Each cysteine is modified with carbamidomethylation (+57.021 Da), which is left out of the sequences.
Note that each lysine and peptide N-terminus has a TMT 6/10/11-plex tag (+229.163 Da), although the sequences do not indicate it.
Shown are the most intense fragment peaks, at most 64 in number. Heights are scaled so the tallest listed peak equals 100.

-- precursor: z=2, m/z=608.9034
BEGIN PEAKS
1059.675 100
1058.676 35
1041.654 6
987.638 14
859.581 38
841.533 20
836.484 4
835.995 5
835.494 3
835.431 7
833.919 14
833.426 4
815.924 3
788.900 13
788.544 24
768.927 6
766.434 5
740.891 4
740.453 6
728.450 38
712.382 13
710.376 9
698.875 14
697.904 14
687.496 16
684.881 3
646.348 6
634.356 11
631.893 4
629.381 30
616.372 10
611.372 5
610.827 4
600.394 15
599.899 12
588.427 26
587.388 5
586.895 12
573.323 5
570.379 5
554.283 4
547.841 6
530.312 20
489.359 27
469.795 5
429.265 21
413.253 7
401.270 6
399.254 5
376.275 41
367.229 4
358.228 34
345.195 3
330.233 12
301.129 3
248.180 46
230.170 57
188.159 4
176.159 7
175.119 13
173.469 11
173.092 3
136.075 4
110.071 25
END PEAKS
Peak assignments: y(1) +K at 376.275 | y(2) +I at 489.359 | y(3) +V at 588.427 | y(4) +V at 687.496 | y(5) +T at 788.544 | y(6) +A at 859.581 | b(1) +Q at 358.228 | b(2) +A at 429.265 | b(3) +T at 530.312 | b(4) +V at 629.381 | b(5) +V at 728.450 | b(6) +I at 841.533 | b(4)-H2O at 611.372 | a(1) at 330.233 | a(2) at 401.270 | precursor-H2O 2+ at 599.899 | precursor-NH3 2+ at 600.394 | internal AT at 173.092 | intact tag at 230.170
Putative IDs:
- QATVVIK [99%]
Modifications: only the fixed ones | Elemental formula: C50[13C]8H103N11[15N]2O14 | Precursor mass error: -2.8 ppm | Protein match: Putative FAD binding protein (CTHT_0038400, G0S8K4) | Location: 308-314 | Protein's organism: Chaetomium thermophilum | Precursor neutral mass: 1215.792 Da

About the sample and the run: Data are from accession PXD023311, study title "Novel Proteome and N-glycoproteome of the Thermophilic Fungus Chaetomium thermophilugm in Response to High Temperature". Sample: Thermochaetoides thermophila. Sample details: strain: CGMCC 3.17990; material: mycelium; medium: CCM medium; time: 3 days growth; temperature: 30, 50 and 55 °C mixed in one TMT set; fraction: 17. Digested with trypsin. Recorded with HCD fragmentation (instrument: Q Exactive Plus).